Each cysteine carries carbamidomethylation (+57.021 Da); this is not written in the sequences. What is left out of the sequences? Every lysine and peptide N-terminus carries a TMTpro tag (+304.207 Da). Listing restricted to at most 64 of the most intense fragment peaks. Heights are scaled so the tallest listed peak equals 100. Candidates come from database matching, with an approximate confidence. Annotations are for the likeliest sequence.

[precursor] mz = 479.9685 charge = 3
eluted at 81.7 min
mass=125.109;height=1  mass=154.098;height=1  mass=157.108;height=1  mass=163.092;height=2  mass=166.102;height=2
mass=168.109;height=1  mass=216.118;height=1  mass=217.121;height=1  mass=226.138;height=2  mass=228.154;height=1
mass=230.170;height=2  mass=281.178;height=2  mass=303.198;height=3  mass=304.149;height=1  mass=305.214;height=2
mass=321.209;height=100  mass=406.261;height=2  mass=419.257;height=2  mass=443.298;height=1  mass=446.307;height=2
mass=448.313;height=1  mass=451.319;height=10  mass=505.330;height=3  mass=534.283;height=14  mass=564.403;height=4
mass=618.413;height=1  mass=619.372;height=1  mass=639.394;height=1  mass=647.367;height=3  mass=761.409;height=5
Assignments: y1 +K at 451.319; y2 +L at 564.403; b1 +N at 419.257; b2 +D at 534.283; b3 +I at 647.367; b4 +N at 761.409; a3 at 619.372; cleaved tag at 305.214
First choice: NDINLLK 99%
Modified residues: only the fixed ones
Calculated monoisotopic mass: 1436.8848 Da
Explained intensity: 23%
Backbone bonds with an ion: 6 of 6
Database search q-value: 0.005
Species: Mus musculus
Order taken from the database: none

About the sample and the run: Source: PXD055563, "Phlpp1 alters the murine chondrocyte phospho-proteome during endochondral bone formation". The analysed material came from Mus musculus. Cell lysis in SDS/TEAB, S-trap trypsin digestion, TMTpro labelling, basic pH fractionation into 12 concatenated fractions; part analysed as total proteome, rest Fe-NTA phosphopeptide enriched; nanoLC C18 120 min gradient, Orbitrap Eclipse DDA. The digesting enzyme was trypsin.